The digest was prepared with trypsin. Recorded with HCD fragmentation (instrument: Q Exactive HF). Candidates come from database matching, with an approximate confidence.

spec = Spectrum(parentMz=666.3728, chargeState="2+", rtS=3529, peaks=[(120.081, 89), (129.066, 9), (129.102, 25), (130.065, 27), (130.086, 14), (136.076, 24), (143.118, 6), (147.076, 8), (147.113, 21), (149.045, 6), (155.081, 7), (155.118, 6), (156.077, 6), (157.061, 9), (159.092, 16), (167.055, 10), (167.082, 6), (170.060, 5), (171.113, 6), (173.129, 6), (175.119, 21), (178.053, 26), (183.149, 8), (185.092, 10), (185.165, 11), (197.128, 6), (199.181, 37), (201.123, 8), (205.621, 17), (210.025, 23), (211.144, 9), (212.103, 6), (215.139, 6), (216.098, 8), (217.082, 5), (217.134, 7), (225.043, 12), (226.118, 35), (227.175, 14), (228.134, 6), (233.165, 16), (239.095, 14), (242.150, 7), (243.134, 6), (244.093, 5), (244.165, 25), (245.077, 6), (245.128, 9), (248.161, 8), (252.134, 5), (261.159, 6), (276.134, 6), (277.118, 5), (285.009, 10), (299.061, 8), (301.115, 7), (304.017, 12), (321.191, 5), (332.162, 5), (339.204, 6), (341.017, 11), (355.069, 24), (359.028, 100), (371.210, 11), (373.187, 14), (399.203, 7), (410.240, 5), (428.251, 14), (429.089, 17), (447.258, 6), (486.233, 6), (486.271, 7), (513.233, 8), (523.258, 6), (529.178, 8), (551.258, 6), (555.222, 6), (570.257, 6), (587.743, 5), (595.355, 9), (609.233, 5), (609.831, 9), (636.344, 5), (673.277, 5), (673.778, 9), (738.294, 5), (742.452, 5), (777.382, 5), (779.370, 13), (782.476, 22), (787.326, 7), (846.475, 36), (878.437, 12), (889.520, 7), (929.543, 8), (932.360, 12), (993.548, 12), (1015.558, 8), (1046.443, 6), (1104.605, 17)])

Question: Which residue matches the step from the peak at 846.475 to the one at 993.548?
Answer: The difference is 147.073, which corresponds to phenylalanine (F), residue mass 147.068.

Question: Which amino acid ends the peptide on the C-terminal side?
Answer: K (lysine).

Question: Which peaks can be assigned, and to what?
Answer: 147.113: y1 +K, 248.161: y2 +T, 523.258: y4 +QM(+15.99), 636.344: y5 +I, 846.475: y7 +PL, 993.548: y8 +F, 609.831: y10(2+) +PQ, 211.144: b2 +LP, 339.204: b3 +Q, 486.271: b4 +F, 129.102: y1-H2O, 130.086: y1-NH3, 782.476: y7-CH4SO, 929.543: y8-CH4SO, 321.191: b3-H2O, 183.149: a2, 120.081: imm F

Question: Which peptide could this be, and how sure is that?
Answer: LPQFPLIQM(+15.99)TK, 99%

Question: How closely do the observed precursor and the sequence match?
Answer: The computed m/z is 666.3732; the error is therefore -0.6 ppm.

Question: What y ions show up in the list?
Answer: y1, y2, y4, y5, y7, y8 and y10.

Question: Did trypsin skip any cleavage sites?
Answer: Zero missed sites.

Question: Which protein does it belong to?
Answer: NACHT, LRR and PYD domains-containing protein 11 (NLRP11, P59045), residues 39 to 49.